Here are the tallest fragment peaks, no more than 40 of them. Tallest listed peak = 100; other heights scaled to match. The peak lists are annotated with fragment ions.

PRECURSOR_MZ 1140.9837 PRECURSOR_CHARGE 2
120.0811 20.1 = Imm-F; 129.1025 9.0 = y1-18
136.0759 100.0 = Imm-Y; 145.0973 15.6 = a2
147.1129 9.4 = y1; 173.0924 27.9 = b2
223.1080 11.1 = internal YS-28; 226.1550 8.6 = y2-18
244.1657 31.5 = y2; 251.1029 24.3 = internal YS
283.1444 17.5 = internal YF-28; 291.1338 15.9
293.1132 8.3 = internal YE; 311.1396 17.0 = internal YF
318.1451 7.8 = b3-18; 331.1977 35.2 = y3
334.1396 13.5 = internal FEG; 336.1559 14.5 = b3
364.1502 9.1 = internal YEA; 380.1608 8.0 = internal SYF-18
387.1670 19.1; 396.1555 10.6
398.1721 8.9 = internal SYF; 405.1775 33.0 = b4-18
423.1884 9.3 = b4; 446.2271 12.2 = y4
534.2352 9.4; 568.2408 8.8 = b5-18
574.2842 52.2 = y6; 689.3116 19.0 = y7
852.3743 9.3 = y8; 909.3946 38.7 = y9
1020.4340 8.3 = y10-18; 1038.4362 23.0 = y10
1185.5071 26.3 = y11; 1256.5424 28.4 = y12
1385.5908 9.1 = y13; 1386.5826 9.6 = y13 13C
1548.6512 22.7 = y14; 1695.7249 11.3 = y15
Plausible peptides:
1. TAYSYFYEAFEGYDGADSPK, 99%
Modifications: none | Elemental formula: C106H137N21O36 | Intensity explained: 93% | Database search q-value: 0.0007

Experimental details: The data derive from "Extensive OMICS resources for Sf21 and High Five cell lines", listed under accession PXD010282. Species in the dataset: Spodoptera frugiperda and Trichoplusia ni. Conditions of this sample: strain: Sf21; material: cells; extract: tryptic peptides, high pH reversed-phase prefractionated; method: MaxQuant Andromeda peak list, HCD FTMS. Proteins were subjected to digestion with trypsin. Fragments with a clear isotope pattern were recalculated as singly charged ions.